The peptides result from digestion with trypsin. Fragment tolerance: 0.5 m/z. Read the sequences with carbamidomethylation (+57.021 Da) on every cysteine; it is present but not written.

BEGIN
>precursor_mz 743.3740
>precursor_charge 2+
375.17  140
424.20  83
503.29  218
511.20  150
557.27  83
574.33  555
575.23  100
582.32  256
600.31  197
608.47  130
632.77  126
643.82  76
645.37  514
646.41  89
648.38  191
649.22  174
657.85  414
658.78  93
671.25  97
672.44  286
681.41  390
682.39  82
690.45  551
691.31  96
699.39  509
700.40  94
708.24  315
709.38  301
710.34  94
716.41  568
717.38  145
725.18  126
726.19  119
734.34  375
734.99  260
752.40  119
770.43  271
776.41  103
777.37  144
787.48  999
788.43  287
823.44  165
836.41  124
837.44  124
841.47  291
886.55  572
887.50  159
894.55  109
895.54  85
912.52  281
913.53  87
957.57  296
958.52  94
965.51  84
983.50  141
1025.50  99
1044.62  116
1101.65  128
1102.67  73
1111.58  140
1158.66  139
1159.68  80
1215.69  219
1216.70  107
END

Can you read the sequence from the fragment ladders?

With m/z 743.3740 and charge 2+, the precursor has a neutral mass of 1484.733 Da.

y ions in order from the C-terminus, measured from water plus a proton (19.018):
y ion 375.17: +356.15 = residues left unassigned
y ion 503.29: +128.12 = K/Q
y ion 574.33: +71.04 = A
y ion 645.37: +71.04 = A
y ion 716.41: +71.04 = A
y ion 787.48: +71.07 = A
y ion 886.55: +99.07 = V
y ion 957.57: +71.02 = A
y ion 1044.62: +87.05 = S
y ion 1101.65: +57.03 = G
y ion 1158.66: +57.01 = G
y ion 1215.69: +57.03 = G
Last y -> MH+ (whole peptide): 270.05 = a gap that may be N + R (this step gives no order)

Stepping through the b ions from the N-terminus, beginning from a proton (1.007):
b ion 600.31: +599.30 = residues left unassigned
b ion 699.39: +99.08 = V
b ion 770.43: +71.04 = A
b ion 841.47: +71.04 = A
b ion 912.52: +71.05 = A
b ion 983.50: +70.98 = A
b ion 1111.58: +128.08 = K/Q
From the last b ion to the whole peptide (MH+, less water): 356.15 = residues left unassigned

The steps fix (270.05 Da)GGGSAVAAAA(K/Q)(356.15 Da), where a mass stands for residues that they leave open.

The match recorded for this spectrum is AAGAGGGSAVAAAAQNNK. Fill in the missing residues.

270.05: AAGA, 270.133 by calculation
356.15: NNK, 356.181 by calculation
The peptide's calculated mass is 1484.733 Da.

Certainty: 0.99
Peak identities: 375.17 (y(3) +NNK); 503.29 (y(4) +Q); 574.33 (y(5) +A); 645.37 (y(6) +A); 716.41 (y(7) +A); 787.48 (y(8) +A); 886.55 (y(9) +V); 957.57 (y(10) +A); 1044.62 (y(11) +S); 1101.65 (y(12) +G); 1158.66 (y(13) +G); 1215.69 (y(14) +G); 608.47 (y(14)++); 643.82 (y(15)++ +A); 672.44 (y(16)++ +G); 708.24 (y(17)++ +A); 600.31 (b(9)); 699.39 (b(10) +V); 770.43 (b(11) +A); 841.47 (b(12) +A); 912.52 (b(13) +A); 983.50 (b(14) +A); 1111.58 (b(15) +Q); 557.27 (y(5)-NH3); 424.20 (b(7)-H2O); 511.20 (b(8)-H2O); 582.32 (b(9)-H2O); 681.41 (b(10)-H2O); 752.40 (b(11)-H2O); 823.44 (b(12)-H2O); 894.55 (b(13)-H2O); 965.51 (b(14)-H2O); 734.34 (precursor-H2O++); 575.23 (y(5) isotope); 646.41 (y(6) isotope); 682.39 (b(10)-H2O isotope); 700.40 (b(10) isotope); 717.38 (y(7) isotope); 788.43 (y(8) isotope); 887.50 (y(9) isotope); 913.53 (b(13) isotope); 958.52 (y(10) isotope); 1102.67 (y(12) isotope); 1159.68 (y(13) isotope); 1216.70 (y(14) isotope)